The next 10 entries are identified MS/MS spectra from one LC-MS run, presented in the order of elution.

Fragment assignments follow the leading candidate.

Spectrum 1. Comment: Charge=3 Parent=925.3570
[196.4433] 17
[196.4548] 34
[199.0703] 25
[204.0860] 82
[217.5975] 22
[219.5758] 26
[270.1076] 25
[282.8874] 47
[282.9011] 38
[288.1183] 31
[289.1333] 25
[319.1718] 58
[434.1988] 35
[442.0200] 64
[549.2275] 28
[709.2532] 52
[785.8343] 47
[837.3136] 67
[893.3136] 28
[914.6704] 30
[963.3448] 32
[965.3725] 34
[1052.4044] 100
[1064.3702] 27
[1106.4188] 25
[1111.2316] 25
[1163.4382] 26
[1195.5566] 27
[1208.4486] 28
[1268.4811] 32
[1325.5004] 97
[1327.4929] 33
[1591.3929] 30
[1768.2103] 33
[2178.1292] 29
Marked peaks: 319.1718 -> y3, 434.1988 -> y4, 549.2275 -> y5, 709.2532 -> y6, 837.3136 -> y7, 965.3725 -> y8, 1052.4044 -> y9, 1268.4811 -> y11, 1325.5004 -> y12, 1208.4486 -> y21(2+), 288.1183 -> b3, 1163.4382 -> y10-H2O, 270.1076 -> b3-H2O, 289.1333 -> internal-C(cam)K
First choice: ATDAC(cam)KPC(cam)AC(cam)DAQGSESQQC(cam)DDSGR
Estimated confidence: fairly high, 90%
Other contenders: nothing close
Mass error: +2.1 ppm
Explained intensity: 47%
Bond coverage: 11 of 24
From protein: Laminin subunit gamma 2 (LAMC2, A0A671U0W1)

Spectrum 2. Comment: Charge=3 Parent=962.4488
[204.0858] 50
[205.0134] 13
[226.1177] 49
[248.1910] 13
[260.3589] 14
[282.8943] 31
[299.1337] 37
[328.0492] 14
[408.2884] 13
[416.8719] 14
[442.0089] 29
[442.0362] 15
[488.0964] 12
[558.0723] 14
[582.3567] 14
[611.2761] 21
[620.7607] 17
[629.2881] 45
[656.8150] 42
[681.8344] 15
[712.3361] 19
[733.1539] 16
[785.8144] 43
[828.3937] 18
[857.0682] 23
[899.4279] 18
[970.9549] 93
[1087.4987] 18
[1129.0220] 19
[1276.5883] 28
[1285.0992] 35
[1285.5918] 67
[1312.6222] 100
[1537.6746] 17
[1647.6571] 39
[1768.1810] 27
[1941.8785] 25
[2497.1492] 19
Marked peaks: 828.3937 -> y7, 899.4279 -> y8, 1312.6222 -> y12, 656.8150 -> y12(2+), 970.9549 -> y18(2+), 1129.0220 -> y21(2+), 1285.0992 -> y24(2+), 857.0682 -> y24(3+), 629.2881 -> b6, 712.3361 -> y13-NH3(2+), 1276.5883 -> y24-NH3(2+), 299.1337 -> b3-H2O, 611.2761 -> b6-H2O, 226.1177 -> internal-QP, 1285.5918 -> y24(2+) M+1
First choice: STQPQSSTQPQSSTQPQSTAGTHTEQR
Estimated confidence: fairly high, 90%
Other contenders: nothing close
Mass error: +2.2 ppm
Explained intensity: 56%
Bond coverage: 6 of 26
From protein: Minichromosome maintenance complex component 6 (MCM6, A0A671TYR1)

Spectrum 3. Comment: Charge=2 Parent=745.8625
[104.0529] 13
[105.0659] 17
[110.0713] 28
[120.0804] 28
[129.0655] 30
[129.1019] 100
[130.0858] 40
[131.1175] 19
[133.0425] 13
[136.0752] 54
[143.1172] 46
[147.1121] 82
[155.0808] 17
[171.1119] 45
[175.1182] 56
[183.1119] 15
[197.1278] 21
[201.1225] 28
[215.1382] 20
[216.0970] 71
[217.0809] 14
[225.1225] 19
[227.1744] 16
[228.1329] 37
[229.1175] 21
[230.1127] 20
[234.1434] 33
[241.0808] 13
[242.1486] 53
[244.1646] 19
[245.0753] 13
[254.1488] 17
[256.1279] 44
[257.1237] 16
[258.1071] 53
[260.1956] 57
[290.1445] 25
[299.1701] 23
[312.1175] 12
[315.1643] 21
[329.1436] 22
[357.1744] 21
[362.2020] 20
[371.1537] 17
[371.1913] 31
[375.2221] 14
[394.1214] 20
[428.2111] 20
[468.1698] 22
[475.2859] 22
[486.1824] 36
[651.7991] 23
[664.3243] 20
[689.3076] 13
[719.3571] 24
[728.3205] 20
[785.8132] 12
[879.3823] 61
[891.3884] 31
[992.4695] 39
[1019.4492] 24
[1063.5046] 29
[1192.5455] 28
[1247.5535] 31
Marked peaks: 147.1121 -> y1, 234.1434 -> y2, 362.2020 -> y3, 475.2859 -> y4, 719.3571 -> y6, 879.3823 -> y7, 992.4695 -> y8, 1063.5046 -> y9, 1192.5455 -> y10, 171.1119 -> b2, 299.1701 -> b3, 428.2111 -> b4, 129.1019 -> y1-H2O, 130.0858 -> y1-NH3, 651.7991 -> y11-H2O(2+), 143.1172 -> a2, 329.1436 -> internal-QEA, 357.1744 -> internal-VQE, 133.0425 -> imm. C(cam)
First choice: AVQEALC(cam)EDLQSK
Estimated confidence: high, 99%
Other contenders: nothing close
Mass error: +1.5 ppm
Explained intensity: 37%
Bond coverage: 10 of 12
From protein: Poly [ADP-ribose] polymerase (A0A671UH22)

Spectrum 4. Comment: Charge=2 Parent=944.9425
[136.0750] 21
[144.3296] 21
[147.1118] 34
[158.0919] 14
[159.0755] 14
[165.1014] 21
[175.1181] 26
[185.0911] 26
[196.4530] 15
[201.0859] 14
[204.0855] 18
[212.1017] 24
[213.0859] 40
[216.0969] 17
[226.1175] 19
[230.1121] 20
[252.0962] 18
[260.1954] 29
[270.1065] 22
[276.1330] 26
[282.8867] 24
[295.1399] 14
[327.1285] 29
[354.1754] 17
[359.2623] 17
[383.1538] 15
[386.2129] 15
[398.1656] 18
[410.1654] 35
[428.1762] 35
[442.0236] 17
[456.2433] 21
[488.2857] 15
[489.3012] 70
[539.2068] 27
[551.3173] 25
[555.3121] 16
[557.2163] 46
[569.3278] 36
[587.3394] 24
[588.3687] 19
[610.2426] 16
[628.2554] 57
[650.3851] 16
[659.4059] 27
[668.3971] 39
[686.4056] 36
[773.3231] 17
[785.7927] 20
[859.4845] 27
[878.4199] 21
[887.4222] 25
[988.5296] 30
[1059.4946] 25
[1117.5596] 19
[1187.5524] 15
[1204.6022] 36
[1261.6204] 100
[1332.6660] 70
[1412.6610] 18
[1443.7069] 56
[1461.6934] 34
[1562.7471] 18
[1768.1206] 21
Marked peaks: 147.1118 -> y1, 260.1954 -> y2, 489.3012 -> y4, 588.3687 -> y5, 659.4059 -> y6, 859.4845 -> y8, 988.5296 -> y9, 1117.5596 -> y10, 1204.6022 -> y11, 1261.6204 -> y12, 1332.6660 -> y13, 1461.6934 -> y14, 1562.7471 -> y15, 887.4222 -> y18(2+), 213.0859 -> b2, 270.1065 -> b3, 327.1285 -> b4, 428.1762 -> b5, 557.2163 -> b6, 628.2554 -> b7, 878.4199 -> y18-H2O(2+), 252.0962 -> b3-H2O, 410.1654 -> b5-H2O, 539.2068 -> b6-H2O, 610.2426 -> b7-H2O, 185.0911 -> a2, 159.0755 -> internal-GT, 201.0859 -> internal-EA, 212.1017 -> internal-PGG, 216.0969 -> internal-GGT, 230.1121 -> internal-TQ
First choice: DPGGTEAGSEEAEAVTQLK
Estimated confidence: high, 99%
Other contenders: nothing close
Mass error: +0.4 ppm
Explained intensity: 58%
Bond coverage: 16 of 18
From protein: Vir like m6A methyltransferase associated (VIRMA, A0A671UJ09)

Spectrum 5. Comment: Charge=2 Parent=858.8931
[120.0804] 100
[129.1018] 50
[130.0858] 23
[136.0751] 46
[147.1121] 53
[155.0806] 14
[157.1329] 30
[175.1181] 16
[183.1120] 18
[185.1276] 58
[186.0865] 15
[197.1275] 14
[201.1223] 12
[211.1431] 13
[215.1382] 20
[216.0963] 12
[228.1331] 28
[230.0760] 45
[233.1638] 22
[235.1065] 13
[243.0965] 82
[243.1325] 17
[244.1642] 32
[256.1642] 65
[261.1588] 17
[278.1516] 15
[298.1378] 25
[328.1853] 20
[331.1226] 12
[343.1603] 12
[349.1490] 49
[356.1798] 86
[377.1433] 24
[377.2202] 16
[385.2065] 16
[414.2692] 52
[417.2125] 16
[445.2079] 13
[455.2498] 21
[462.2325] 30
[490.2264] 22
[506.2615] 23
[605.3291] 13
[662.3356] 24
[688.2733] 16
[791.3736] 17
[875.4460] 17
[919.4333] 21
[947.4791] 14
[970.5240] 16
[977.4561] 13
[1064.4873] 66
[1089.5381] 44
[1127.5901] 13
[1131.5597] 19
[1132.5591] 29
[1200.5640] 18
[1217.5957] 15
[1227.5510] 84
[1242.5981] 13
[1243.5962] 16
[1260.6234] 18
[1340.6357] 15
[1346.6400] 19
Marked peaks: 147.1121 -> y1, 278.1516 -> y2, 377.2202 -> y3, 506.2615 -> y4, 605.3291 -> y5, 977.4561 -> y8, 1064.4873 -> y9, 1227.5510 -> y10, 1340.6357 -> y11, 230.0760 -> b3, 377.1433 -> b4, 490.2264 -> b5, 129.1018 -> y1-H2O, 130.0858 -> y1-NH3, 349.1490 -> a4, 462.2325 -> a5, 328.1853 -> internal-VEV, 331.1226 -> internal-SDQ, 120.0804 -> imm. F, 136.0751 -> imm. Y
First choice: GGDFLYSDQEVEVMK
Estimated confidence: high, 99%
Other contenders: nothing close
Mass error: +0.2 ppm
Explained intensity: 40%
Bond coverage: 10 of 14
From protein: Copper homeostasis protein cutC homolog (CUTC, A0A671YE60)

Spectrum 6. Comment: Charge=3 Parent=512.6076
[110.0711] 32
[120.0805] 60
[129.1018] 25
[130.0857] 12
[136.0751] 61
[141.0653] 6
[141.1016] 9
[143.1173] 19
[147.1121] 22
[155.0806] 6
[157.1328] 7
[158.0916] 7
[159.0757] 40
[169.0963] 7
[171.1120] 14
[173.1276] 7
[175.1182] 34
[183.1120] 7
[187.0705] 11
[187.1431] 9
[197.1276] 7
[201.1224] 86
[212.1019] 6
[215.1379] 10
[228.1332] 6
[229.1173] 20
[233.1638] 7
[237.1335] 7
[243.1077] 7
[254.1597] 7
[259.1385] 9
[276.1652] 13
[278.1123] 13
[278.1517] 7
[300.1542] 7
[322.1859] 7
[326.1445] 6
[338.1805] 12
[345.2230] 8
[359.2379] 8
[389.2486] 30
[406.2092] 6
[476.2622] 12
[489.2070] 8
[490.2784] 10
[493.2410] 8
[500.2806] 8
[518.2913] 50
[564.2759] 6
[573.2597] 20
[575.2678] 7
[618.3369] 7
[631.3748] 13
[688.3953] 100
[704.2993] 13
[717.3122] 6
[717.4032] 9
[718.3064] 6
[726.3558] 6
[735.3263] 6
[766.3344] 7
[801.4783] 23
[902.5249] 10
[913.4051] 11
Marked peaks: 175.1182 -> y1, 276.1652 -> y2, 389.2486 -> y3, 518.2913 -> y4, 631.3748 -> y5, 688.3953 -> y6, 801.4783 -> y7, 902.5249 -> y8, 229.1173 -> b2, 735.3263 -> b6, 158.0916 -> y1-NH3, 259.1385 -> y2-NH3, 500.2806 -> y4-H2O, 717.3122 -> b6-H2O, 718.3064 -> b6-NH3, 201.1224 -> a2, 143.1173 -> internal-LG-CO, 171.1120 -> internal-LG, 187.1431 -> internal-TL-CO, 197.1276 -> internal-TL-H2O, 215.1379 -> internal-TL, 243.1077 -> internal-NQ, 278.1123 -> internal-YN, 300.1542 -> internal-GLE, 136.0751 -> imm. Y
First choice: DLYNQTLGLELTR
Estimated confidence: high, 99%
Other contenders: nothing close
Mass error: +1.2 ppm
Explained intensity: 55%
Bond coverage: 9 of 12
From protein: Envoplakin-like (LOC115575925, A0A671U1W8)

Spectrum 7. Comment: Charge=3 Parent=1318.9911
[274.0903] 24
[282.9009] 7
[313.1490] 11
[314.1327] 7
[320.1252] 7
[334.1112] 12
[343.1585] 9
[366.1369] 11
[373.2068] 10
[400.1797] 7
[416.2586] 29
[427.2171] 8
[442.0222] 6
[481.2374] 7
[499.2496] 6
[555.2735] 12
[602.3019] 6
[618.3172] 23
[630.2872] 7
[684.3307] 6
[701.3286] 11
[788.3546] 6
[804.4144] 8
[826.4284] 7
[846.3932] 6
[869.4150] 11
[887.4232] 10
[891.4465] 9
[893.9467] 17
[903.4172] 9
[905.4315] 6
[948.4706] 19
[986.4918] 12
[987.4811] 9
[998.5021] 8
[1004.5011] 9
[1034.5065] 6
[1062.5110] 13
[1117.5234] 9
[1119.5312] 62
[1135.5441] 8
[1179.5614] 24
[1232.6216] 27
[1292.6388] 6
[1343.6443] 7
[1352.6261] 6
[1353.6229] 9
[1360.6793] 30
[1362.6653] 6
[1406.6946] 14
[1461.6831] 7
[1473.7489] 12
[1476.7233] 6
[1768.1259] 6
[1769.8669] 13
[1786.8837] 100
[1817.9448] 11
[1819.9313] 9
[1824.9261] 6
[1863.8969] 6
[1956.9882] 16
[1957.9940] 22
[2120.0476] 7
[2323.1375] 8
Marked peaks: 416.2586 -> y4, 618.3172 -> y6, 804.4144 -> y8, 891.4465 -> y9, 948.4706 -> y10, 1062.5110 -> y11, 1119.5312 -> y12, 1232.6216 -> y13, 1360.6793 -> y14, 1473.7489 -> y15, 1786.8837 -> y18, 893.9467 -> y18(2+), 1956.9882 -> y20, 2120.0476 -> y21, 320.1252 -> b3, 905.4315 -> b9, 1004.5011 -> b10, 1135.5441 -> b11, 1343.6443 -> y14-NH3, 1769.8669 -> y18-NH3, 630.2872 -> b6-H2O, 701.3286 -> b7-H2O, 788.3546 -> b8-H2O, 887.4232 -> b9-H2O, 986.4918 -> b10-H2O, 987.4811 -> b10-NH3, 1117.5234 -> b11-H2O, 313.1490 -> internal-PNT, 314.1327 -> internal-PSE, 400.1797 -> internal-PNTS, 427.2171 -> internal-LPSE, 499.2496 -> internal-PNTSV, 555.2735 -> internal-PSEIQ, 1957.9940 -> y20 M+1
First choice: TSMINTASVVMPNTSVTTYGLPSEIQLGNGSSVSDAVAR
Estimated confidence: fairly high, 90%
Other contenders: nothing close
Mass error: +4.2 ppm
Explained intensity: 67%
Bond coverage: 17 of 38
From protein: Plakophilin 3a (PKP3, A0A671U4I6)

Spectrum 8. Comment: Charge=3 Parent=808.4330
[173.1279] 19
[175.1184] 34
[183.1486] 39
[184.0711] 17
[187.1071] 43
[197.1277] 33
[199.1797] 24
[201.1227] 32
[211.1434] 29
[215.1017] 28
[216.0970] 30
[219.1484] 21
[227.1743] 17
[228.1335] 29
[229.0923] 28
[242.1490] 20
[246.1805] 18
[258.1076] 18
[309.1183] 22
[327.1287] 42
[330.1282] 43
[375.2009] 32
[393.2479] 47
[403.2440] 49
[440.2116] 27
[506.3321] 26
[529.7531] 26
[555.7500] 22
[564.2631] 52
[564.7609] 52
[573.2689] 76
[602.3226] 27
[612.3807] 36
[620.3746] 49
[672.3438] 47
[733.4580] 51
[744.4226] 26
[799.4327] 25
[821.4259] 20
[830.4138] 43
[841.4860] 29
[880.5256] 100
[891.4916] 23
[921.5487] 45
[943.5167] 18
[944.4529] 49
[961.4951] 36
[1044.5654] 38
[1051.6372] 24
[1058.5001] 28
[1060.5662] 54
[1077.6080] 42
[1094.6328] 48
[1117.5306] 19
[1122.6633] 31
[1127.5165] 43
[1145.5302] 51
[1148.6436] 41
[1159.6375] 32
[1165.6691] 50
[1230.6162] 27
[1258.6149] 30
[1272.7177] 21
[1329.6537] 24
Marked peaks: 246.1805 -> y2, 393.2479 -> y3, 197.1277 -> y3(2+), 506.3321 -> y4, 620.3746 -> y5, 733.4580 -> y6, 880.5256 -> y7, 403.2440 -> b3, 672.3438 -> b6, 830.4138 -> b8, 944.4529 -> b9, 564.7609 -> b11-H2O(2+), 219.1484 -> a2, 242.1490 -> internal-LAG, 375.2009 -> internal-FLN
First choice: VFRPGDSANDSLAGRFLNIFVK
Estimated confidence: fairly high, 90%
Other contenders: nothing close
Mass error: +0.6 ppm
Explained intensity: 29%
Bond coverage: 10 of 21
From protein: protein-arginine deiminase (PADI1, A0A671YIK1)

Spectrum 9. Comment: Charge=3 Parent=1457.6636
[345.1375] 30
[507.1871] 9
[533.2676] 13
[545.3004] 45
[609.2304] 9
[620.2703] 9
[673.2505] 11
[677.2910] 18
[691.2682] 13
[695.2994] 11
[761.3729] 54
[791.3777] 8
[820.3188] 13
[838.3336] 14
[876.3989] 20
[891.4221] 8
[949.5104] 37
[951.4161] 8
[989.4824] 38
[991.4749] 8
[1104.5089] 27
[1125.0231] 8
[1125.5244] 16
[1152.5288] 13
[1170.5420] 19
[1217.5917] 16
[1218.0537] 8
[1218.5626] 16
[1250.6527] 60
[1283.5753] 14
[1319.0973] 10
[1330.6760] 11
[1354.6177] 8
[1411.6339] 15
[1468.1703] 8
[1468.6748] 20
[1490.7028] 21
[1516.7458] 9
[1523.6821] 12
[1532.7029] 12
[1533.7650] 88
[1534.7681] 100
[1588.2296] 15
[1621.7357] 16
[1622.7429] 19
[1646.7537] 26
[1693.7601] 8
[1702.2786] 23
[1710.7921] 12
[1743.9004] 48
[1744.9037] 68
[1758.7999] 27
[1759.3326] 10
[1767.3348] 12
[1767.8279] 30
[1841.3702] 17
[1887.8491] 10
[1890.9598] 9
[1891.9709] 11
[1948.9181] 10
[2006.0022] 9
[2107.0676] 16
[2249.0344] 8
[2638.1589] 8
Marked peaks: 545.3004 -> y5, 761.3729 -> y7, 876.3989 -> y8, 989.4824 -> y9, 1104.5089 -> y10, 1217.5917 -> y11, 1330.6760 -> y12, 1490.7028 -> y13, 1621.7357 -> y14, 1758.7999 -> y15, 1887.8491 -> y16, 2249.0344 -> y19, 1125.0231 -> y19(2+), 1218.0537 -> y21(2+), 1283.5753 -> y22(2+), 1319.0973 -> y23(2+), 1354.6177 -> y24(2+), 1411.6339 -> y25(2+), 1468.1703 -> y26(2+), 1646.7537 -> y29(2+), 1710.7921 -> y30(2+), 1767.3348 -> y31(2+), 345.1375 -> b3, 691.2682 -> b7, 838.3336 -> b8, 951.4161 -> b9, 1523.6821 -> y27-NH3(2+), 1702.2786 -> y30-NH3(2+), 673.2505 -> b7-H2O, 820.3188 -> b8-H2O, 1532.7029 -> b14-NH3, 1125.5244 -> y19(2+) M+1, 1218.5626 -> y21(2+) M+1, 1468.6748 -> y26(2+) M+1, 1622.7429 -> y14 M+1, 1767.8279 -> y31(2+) M+1
First choice: TQDMGSAFIQTQQLNAAMADTFLEHMC(cam)LLDIDSEPTTAR
Estimated confidence: fairly high, 90%
Other contenders: nothing close
Mass error: -6.3 ppm
Explained intensity: 50%
Bond coverage: 23 of 38
From protein: Pyruvate kinase (PKM, A0A671VPU6)

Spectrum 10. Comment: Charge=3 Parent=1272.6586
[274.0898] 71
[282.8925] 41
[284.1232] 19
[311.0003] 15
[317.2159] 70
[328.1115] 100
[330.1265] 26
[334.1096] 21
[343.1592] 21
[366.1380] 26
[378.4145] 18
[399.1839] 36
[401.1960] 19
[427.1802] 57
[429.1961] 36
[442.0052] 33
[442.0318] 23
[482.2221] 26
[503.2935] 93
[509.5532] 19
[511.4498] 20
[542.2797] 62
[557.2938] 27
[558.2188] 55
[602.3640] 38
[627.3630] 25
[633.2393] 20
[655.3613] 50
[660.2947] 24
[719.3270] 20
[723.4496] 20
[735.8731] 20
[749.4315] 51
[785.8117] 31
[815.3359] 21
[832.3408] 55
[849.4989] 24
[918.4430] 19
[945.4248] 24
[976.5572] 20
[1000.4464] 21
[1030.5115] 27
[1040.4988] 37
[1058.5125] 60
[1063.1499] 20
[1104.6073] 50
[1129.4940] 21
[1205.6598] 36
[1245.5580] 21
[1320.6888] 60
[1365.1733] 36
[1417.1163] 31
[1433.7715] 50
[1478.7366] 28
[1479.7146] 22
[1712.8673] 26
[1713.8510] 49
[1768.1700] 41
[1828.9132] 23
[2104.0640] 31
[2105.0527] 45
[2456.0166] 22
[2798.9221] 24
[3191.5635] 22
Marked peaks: 317.2159 -> y3, 503.2935 -> y4, 602.3640 -> y5, 749.4315 -> y6, 976.5572 -> y8, 1104.6073 -> y10, 1205.6598 -> y11, 1320.6888 -> y12, 1433.7715 -> y13, 2104.0640 -> y19, 655.3613 -> b6, 1712.8673 -> b16, 627.3630 -> a6, 284.1232 -> internal-PGE, 328.1115 -> internal-PDD, 330.1265 -> internal-AEE, 427.1802 -> internal-PDDV, 429.1961 -> internal-AEEV, 558.2188 -> internal-PDDVM, 660.2947 -> internal-PGEFTQ, 2105.0527 -> y19 M+1
First choice: LIAEEVPGEFTQGDLLPDDVMILDTGAQVFVWIGK
Estimated confidence: fairly high, 90%
Other contenders: nothing close
Mass error: +4.2 ppm
Explained intensity: 44%
Bond coverage: 11 of 34
From protein: Scinderin like a (scinla, A0A671V536)

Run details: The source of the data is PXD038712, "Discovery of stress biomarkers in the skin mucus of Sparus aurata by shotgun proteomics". The specimen is from Sparus aurata. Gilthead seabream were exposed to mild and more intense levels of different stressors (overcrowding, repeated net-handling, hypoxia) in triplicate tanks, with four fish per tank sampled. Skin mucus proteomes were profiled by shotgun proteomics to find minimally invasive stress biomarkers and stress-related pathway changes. Sample details: material: skin mucus; treatment: hypoxia. Proteins were subjected to digestion with trypsin. Recorded on Q Exactive.